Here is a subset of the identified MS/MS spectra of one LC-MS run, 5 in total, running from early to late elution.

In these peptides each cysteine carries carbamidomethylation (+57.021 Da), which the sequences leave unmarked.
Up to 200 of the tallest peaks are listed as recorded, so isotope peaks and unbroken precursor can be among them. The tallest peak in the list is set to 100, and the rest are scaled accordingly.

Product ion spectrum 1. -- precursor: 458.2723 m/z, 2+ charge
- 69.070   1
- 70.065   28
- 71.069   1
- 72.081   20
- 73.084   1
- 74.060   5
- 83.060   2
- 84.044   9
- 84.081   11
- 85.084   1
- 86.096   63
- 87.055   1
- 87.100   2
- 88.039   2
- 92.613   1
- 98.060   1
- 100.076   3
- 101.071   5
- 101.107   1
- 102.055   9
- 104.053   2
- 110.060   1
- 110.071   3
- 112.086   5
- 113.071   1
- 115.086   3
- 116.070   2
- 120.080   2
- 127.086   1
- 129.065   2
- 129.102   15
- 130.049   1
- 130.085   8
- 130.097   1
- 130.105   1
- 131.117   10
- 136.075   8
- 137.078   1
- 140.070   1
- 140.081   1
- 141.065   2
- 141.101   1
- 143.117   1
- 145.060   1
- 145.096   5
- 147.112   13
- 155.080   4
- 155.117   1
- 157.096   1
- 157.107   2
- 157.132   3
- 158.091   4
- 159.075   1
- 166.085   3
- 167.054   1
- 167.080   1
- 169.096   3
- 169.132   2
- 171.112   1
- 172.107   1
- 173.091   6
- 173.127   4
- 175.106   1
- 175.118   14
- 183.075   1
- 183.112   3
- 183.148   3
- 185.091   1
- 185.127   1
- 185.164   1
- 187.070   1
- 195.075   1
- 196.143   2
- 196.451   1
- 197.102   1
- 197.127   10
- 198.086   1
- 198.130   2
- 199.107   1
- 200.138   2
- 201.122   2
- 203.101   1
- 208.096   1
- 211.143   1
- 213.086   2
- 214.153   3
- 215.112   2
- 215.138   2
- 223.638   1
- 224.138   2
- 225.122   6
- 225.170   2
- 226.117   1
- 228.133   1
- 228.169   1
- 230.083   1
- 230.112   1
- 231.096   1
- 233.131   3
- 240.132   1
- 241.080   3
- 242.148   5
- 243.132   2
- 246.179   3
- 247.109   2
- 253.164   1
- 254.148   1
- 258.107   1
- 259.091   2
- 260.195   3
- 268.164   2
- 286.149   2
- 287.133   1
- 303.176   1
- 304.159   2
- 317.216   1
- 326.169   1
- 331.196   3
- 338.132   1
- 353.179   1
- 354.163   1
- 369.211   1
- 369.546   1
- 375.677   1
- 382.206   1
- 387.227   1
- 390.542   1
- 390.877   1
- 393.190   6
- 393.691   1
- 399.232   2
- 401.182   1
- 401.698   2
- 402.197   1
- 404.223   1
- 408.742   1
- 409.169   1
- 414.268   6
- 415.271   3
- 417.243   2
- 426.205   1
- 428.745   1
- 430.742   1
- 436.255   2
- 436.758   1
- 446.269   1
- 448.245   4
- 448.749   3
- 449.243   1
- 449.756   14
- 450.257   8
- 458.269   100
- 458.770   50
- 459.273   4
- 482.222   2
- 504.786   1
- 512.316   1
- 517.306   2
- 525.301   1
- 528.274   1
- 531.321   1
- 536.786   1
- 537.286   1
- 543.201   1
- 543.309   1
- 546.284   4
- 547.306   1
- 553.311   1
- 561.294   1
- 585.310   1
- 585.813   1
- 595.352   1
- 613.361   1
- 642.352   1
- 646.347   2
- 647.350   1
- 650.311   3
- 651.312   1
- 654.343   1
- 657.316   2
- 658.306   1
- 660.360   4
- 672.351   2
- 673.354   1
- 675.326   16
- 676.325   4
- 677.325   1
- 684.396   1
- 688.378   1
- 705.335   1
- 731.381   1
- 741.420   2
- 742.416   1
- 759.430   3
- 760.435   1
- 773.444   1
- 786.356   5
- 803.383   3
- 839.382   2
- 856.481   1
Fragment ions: prec++ 458.269 | L/I immonium 86.096 | prec++ iso1 458.770 | prec-NH3++ 449.756 | y1 175.118 | E immonium 102.055 | E-H2O immonium 84.044 | prec-NH3++ iso1 450.257 | R-NH3 immonium 112.086 | T immonium 74.060 | y1-NH3 158.091 | prec++ iso2 459.273 | y7 759.430 | y6 646.347 | b7 741.420 | L/I immonium iso1 87.100 | y2-NH3 215.112 | y1-H2O 157.107 | y3-NH3 286.149 | y5 517.306 | b3 399.232 | b4 512.316 | b6 684.396 | y7 iso1 760.435 | b5 613.361 | TAG internal 230.112 | y4 404.223 | b2-NH3 253.164 | y3 303.176 | y6 iso1 647.350 | b3-NH3 382.206 | b5-H2O 595.352
Putative peptide: RIELTAGR (very high, 99%)
Modifications: none
Error: +0.3 ppm
Order not shown by the fragments: none

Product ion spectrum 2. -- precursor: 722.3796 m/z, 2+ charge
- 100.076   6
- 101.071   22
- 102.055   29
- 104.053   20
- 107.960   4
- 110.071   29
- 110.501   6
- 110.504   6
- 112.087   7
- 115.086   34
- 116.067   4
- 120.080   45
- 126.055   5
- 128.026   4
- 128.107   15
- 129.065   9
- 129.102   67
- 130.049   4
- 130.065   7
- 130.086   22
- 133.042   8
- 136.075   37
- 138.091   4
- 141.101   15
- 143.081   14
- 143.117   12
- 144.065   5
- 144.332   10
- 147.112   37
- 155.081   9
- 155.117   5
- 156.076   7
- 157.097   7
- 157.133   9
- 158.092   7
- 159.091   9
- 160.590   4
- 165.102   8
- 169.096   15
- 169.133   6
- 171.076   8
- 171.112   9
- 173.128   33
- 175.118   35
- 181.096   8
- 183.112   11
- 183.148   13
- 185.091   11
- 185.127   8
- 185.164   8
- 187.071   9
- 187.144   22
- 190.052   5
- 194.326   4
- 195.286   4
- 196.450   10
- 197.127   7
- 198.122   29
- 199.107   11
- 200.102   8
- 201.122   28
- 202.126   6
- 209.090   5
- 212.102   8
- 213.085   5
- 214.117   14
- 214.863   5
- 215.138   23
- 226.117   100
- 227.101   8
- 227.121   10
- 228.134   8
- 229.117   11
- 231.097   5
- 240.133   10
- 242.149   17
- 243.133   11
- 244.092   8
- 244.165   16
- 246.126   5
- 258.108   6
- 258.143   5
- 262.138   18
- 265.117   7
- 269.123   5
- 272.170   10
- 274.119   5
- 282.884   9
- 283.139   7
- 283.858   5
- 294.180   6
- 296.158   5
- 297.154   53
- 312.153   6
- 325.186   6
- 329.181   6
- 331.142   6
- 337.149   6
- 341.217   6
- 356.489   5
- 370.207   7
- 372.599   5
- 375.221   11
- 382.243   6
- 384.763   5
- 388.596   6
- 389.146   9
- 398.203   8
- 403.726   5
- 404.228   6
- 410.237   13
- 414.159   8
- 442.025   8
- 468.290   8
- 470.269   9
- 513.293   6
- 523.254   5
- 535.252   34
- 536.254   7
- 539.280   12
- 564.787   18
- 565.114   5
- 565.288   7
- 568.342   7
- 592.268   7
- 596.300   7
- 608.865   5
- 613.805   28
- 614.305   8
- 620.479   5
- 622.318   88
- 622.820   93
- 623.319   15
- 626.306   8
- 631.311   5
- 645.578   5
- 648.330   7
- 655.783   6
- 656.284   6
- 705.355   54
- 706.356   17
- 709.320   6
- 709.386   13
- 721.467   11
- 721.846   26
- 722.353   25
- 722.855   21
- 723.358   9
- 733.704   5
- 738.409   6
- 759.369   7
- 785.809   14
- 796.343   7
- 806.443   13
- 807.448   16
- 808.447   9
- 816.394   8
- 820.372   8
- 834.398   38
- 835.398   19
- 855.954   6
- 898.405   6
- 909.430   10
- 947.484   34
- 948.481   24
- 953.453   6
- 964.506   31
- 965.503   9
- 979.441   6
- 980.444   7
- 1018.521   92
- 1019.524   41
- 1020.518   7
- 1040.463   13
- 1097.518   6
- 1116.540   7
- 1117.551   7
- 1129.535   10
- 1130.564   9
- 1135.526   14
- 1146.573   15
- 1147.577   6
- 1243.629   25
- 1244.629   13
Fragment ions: y11++ iso1 622.820 | y9 1018.521 | y11++ 622.318 | y1-H2O 129.102 | y6 705.355 | PQA internal 297.154 | y9 iso1 1019.524 | y7 834.398 | y1 147.112 | y8 947.484 | y4 535.252 | a2 173.128 | E immonium 102.055 | y11-NH3++ 613.805 | b2 201.122 | y11 1243.629 | y8 iso1 948.481 | Q immonium 101.071 | y1-NH3 130.086 | y7 iso1 835.398 | y10-H2O++ 564.787 | y2 262.138 | y6 iso1 706.356 | y10 1146.573 | y11++ iso2 623.319 | y11 iso1 1244.629 | PQAL internal 410.237 | PQALE internal 539.280 | y3 375.221 | b2-H2O 183.112 | CLD internal 389.146 | C(cam) immonium 133.042 | TPQA internal 398.203 | y7-H2O 816.394 | y11-NH3++ iso1 614.305 | y4 iso1 536.254 | y10-H2O++ iso1 565.288 | y9 iso2 1020.518 | y5 648.330 | PQALEG internal 596.300 | y10 iso1 1147.577 | b2 iso1 202.126 | GIC internal 331.142 | y5-NH3 631.311
Putative peptide: VTPQALEGICLDK (very high, 99%)
Modifications: only the fixed ones
Error: +0.5 ppm
Order not shown by the fragments: V1-T2

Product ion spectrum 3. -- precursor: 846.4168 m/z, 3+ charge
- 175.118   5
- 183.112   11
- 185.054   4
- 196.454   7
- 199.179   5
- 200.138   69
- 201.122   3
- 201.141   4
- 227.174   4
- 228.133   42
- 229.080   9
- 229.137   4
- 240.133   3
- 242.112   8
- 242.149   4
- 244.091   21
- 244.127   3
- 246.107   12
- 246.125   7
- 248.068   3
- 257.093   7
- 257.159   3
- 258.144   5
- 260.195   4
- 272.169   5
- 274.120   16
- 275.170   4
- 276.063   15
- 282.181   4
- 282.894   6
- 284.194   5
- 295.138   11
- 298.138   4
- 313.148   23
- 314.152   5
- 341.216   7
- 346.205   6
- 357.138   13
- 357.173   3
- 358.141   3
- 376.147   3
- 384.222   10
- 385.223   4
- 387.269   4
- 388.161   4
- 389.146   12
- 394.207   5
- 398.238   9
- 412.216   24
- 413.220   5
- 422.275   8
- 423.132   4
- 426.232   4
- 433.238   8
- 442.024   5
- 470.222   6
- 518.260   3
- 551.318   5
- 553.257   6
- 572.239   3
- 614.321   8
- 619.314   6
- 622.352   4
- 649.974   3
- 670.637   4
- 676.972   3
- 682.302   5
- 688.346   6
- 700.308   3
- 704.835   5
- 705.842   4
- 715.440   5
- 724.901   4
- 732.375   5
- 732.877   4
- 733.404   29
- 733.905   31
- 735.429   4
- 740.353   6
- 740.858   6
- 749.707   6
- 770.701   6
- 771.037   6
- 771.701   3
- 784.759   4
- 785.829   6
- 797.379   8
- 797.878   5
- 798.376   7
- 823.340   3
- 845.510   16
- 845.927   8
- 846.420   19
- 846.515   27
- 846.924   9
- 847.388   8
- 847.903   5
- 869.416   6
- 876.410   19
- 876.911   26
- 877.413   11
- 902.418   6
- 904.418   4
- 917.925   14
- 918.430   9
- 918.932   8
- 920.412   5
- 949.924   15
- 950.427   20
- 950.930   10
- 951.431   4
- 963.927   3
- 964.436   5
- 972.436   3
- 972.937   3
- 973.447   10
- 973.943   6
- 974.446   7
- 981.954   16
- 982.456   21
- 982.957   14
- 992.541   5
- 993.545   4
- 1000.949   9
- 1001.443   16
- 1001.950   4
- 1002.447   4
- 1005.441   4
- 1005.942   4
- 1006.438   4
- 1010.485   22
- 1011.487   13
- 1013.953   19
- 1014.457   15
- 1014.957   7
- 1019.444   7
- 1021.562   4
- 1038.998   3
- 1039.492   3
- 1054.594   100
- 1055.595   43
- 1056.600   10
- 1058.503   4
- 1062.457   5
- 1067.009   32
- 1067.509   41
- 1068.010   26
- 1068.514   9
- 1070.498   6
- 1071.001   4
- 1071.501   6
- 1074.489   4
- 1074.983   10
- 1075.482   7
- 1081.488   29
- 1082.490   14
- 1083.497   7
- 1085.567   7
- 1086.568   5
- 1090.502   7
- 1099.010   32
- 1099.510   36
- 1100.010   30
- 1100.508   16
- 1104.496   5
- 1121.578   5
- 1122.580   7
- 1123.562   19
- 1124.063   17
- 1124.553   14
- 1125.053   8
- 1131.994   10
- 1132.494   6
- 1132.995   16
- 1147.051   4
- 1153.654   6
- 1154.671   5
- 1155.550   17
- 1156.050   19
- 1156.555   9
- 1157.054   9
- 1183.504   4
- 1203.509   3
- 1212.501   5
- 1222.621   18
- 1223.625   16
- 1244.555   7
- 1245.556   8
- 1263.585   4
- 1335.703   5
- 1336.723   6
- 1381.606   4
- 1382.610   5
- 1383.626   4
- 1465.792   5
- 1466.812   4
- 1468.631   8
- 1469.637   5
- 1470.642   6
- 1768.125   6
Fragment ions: a2 200.138 | b2 228.133 | y22-CH4SO++ iso1 1067.509 | y22++ iso1 1099.510 | y22-CH4SO++ 1067.009 | y22++ 1099.010 | y22++ iso2 1100.010 | y18++ iso1 876.911 | y22-CH4SO++ iso2 1068.010 | y20-CH4SO++ iso1 982.456 | y19++ iso1 950.427 | y20++ 1013.953 | y18++ 876.410 | y23++ iso1 1156.050 | y23++ 1155.550 | y22++ iso3 1100.508 | y20-CH4SO++ 981.954 | y19++ 949.924 | y20++ iso1 1014.457 | y19-CH4SO++ 917.925 | y20-CH4SO++ iso2 982.957 | y18++ iso2 877.413 | y19++ iso2 950.930 | b4 398.238 | y23++ iso2 1156.555 | y22-CH4SO++ iso3 1068.514 | y23++ iso3 1157.054 | y19-CH4SO++ iso1 918.430 | y19-CH4SO++ iso2 918.932 | y16++ 797.379 | b3 341.216 | b12-CH4SO 1122.580 | y20++ iso2 1014.957 | y16++ iso2 798.376 | y22-NH3++ 1090.502 | y15++ iso1 740.858 | y21++ 1070.498 | y21++ iso2 1071.501 | y23+++ 770.701 | y15++ 740.353 | y23+++ iso1 771.037 | y6-NH3 688.346 | y16++ iso1 797.878 | y14++ 704.835 | y2 272.169 | IIG internal 284.194 | y1 175.118 | y21++ iso1 1071.001 | b6-NH3 622.352 | a2 iso1 201.141 | y19++ iso3 951.431 | y12-NH3 1263.585 | y20-NH3++ iso1 1005.942 | y20-NH3++ iso2 1006.438 | b2 iso1 229.137 | y20-NH3++ 1005.441 | QAGM internal 388.161
Putative peptide: NIIGLQM(+15.99)GTNAGASQAGMTGYGRPR (high, 90%)
Modifications: oxidation on M7
Error: +0.4 ppm
Order not shown by the fragments: N1-I2, G8-T9, G12-R23
Looks chimeric with: LCDFGSSTTVSHYPDYSWSAQK (3+, m/z 846.04): b2 274.120 | y2 275.170 | y3 346.205 | b3 389.146 | y4 433.238 | y5 619.314 | y9 1081.488 | y10 1244.555 | y11 1381.606 | y12 1468.631

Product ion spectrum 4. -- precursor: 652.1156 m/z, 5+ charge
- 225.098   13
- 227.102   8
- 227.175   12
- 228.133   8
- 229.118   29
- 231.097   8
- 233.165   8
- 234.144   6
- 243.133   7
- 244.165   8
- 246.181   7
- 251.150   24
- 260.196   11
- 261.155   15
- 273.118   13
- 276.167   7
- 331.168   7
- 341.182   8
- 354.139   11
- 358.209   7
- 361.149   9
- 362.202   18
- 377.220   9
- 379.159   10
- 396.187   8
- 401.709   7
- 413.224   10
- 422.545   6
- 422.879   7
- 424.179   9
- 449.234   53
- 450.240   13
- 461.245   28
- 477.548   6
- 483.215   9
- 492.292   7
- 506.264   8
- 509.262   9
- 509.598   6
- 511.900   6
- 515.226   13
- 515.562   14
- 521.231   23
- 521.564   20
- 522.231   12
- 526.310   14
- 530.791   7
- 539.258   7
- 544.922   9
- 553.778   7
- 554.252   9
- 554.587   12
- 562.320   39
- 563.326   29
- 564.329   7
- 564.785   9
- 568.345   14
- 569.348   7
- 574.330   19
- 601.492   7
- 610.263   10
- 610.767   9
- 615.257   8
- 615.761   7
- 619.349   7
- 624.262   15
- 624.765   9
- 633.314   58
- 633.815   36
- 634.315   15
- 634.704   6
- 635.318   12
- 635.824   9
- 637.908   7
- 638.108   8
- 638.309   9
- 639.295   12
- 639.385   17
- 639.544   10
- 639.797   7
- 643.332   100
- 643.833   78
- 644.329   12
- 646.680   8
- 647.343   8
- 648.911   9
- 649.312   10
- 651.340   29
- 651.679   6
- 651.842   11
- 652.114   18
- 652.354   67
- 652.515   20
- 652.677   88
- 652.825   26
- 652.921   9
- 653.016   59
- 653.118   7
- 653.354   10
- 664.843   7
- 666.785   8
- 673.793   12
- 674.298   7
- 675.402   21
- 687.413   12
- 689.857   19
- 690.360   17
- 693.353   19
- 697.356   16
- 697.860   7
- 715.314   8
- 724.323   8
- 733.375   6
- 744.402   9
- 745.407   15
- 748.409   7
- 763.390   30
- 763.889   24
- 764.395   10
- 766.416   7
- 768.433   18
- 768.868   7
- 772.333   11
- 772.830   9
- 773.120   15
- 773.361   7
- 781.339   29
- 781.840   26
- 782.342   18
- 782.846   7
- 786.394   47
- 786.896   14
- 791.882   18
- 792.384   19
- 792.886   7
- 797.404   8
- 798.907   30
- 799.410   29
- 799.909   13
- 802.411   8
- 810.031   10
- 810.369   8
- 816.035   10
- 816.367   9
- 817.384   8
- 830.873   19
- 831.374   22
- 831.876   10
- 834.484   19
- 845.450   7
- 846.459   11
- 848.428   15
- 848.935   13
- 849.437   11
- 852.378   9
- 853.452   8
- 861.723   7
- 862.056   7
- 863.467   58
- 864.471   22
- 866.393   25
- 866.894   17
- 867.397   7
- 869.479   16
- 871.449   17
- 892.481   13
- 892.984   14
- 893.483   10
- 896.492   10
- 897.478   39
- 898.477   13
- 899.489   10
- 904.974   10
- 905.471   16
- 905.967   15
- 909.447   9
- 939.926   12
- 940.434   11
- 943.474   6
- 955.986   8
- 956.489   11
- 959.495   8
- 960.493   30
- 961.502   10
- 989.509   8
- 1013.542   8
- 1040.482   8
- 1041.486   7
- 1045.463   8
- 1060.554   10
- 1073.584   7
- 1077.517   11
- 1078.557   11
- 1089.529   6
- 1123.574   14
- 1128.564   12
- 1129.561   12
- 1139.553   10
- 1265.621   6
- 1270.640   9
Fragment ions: y12++ 633.314 | y5 449.234 | y6 562.320 | y12++ iso1 633.815 | y15++ 798.907 | y14++ 763.390 | y6 iso1 563.326 | b15++ 781.339 | y15++ iso1 799.410 | b15++ iso1 781.840 | b17++ 866.393 | y14++ iso1 763.889 | b15+++ 521.231 | b16++ iso1 831.374 | y7 675.402 | b15+++ iso1 521.564 | b16++ 830.873 | y13++ 689.857 | b15++ iso2 782.342 | prec^5 652.114 | y4 362.202 | b17++ iso1 866.894 | y13++ iso1 690.360 | y17++ 905.471 | y3 261.155 | y17++ iso1 905.967 | b12++ 624.262 | y12++ iso2 634.315 | y15++ iso2 799.909 | y5 iso1 450.240 | b16+++ iso1 554.587 | b18++ 939.926 | y11 1128.564 | y11 iso1 1129.561 | b13++ 673.793 | b18++ iso1 940.434 | SHE internal 354.139 | b15-H2O++ 772.333 | y18++ iso1 956.489 | b16++ iso2 831.876 | y14++ iso2 764.395 | b12++ iso1 624.765 | y30^5 iso2 638.309 | y14+++ 509.262 | b16+++ 554.252 | b14+++ 483.215 | b15-H2O++ iso1 772.830 | y11++ 564.785 | b14++ 724.323 | y18++ 955.986 | a3 228.133 | y30^5 iso1 638.108 | y10 1013.542 | b14-H2O++ 715.314 | b12-H2O++ 615.257 | b17++ iso2 867.397 | y30^5 637.908 | b15++ iso3 782.846 | y6 iso2 564.329 | b12-H2O++ iso1 615.761 | y12+++ iso1 422.879 | b13++ iso1 674.298 | y12 1265.621 | y12+++ 422.545 | y14+++ iso1 509.598
Putative peptide: APSHEYGGHSSHVTNVAFLHDNSHLISTGGK (very high, 99%)
Modifications: none
Error: -0.9 ppm
Order not shown by the fragments: P2-H12, N22-H24, G29-K31

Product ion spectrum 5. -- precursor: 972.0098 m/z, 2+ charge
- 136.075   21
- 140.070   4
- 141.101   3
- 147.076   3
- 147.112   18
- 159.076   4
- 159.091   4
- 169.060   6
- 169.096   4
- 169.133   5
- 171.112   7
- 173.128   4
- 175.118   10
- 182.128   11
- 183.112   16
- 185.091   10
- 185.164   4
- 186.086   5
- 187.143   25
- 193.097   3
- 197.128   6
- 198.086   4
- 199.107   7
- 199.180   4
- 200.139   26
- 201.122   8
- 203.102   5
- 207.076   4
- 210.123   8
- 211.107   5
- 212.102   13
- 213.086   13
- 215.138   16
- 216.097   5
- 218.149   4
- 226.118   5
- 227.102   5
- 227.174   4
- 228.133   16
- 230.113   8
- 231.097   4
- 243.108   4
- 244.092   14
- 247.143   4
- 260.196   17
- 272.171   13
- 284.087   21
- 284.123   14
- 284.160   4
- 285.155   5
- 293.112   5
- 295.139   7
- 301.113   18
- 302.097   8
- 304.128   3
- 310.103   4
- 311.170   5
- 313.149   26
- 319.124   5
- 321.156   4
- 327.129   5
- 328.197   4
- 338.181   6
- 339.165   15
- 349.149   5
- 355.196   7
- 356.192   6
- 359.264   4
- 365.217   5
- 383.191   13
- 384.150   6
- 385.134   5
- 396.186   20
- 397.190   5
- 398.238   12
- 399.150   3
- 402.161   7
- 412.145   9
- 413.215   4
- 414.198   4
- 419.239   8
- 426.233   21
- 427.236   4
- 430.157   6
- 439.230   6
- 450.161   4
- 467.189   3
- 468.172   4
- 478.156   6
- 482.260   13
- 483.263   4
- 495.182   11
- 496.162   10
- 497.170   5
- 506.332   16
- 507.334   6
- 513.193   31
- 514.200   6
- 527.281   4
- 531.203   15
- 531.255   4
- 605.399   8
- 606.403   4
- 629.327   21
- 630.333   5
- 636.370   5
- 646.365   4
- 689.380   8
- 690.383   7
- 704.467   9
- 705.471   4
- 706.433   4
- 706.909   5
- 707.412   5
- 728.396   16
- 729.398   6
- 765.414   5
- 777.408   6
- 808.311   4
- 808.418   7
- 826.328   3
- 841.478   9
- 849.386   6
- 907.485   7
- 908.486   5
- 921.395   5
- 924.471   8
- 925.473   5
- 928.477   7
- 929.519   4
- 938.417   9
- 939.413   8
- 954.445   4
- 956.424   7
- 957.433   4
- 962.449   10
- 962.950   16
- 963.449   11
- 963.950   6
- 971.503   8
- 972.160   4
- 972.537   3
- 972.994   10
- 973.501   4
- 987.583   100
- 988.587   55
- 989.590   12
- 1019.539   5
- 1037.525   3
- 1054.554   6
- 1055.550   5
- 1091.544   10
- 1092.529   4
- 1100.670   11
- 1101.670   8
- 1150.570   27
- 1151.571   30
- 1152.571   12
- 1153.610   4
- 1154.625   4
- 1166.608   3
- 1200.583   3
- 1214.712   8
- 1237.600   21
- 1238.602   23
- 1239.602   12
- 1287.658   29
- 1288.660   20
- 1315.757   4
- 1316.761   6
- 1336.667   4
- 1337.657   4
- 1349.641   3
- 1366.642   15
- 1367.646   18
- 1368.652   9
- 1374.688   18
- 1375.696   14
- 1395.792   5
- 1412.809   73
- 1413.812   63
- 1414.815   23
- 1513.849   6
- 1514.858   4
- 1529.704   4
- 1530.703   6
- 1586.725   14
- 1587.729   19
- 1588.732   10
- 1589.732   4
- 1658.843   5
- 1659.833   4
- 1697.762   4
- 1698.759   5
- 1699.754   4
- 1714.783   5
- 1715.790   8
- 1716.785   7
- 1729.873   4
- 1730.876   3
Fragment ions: y9 987.583 | y13 1412.809 | y13 iso1 1413.812 | y9 iso1 988.587 | b5-H2O 513.193 | PTN internal 313.149 | y13 iso2 1414.815 | PADVVF internal 629.327 | b3-H2O 284.087 | PTNI internal 426.233 | y1 147.112 | GDQ internal 301.113 | y2 260.196 | y4 506.332 | b5 531.203 | PAD internal 284.123 | PADV internal 383.191 | PADVV internal 482.260 | y9 iso2 989.590 | y10 1100.670 | y6 704.467 | b4-H2O 412.145 | b9-H2O 938.417 | b9-H2O iso1 939.413 | y5 605.399 | b3 302.097 | y11 1214.712 | y10 iso1 1101.670 | PTN-H2O internal 295.139 | a4 402.161 | y17++ 907.485 | b9 956.424 | y14 1513.849 | y4 iso1 507.334 | b5-H2O iso1 514.200 | y12 iso1 1316.761 | b2-H2O 169.060 | b4 430.157 | PADVVF internal iso1 630.333 | y13-NH3 1395.792 | y13++ iso1 707.412 | y13++ 706.909 | y14 iso1 1514.858 | PTNI internal iso1 427.236 | y6 iso1 705.471 | y3 359.264 | TPTN internal 414.198 | y5 iso1 606.403 | y12 1315.757 | PADVV internal iso1 483.263 | a2 159.076 | b9 iso1 957.433
Putative peptide: EGDQTPTNIPADVVFVLK (very high, 99%)
Modifications: none
Error: +0.1 ppm
Order not shown by the fragments: G2-D3, P10-D12
Looks chimeric with: QVQGYESPEFMNLFPR (2+, m/z 971.46): y1 175.118 | b2 228.133 | y2 272.171 | b3 356.192 | b4 413.215 | y3 419.239 | y5 646.365 | y6 777.408 | y7 924.471 | y9 1150.570 | y10 1237.600 | y11 1366.642 | y12 1529.704 | y13 1586.725 | y14 1714.783

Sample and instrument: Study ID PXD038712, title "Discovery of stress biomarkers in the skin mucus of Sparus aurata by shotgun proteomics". Source species: Sparus aurata. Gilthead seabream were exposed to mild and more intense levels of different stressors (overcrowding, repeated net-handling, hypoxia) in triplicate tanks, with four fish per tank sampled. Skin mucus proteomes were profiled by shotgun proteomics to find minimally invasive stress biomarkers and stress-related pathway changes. Experimental condition: material: skin mucus; treatment: hypoxia. enzyme=trypsin. Analysis was carried out on Q Exactive.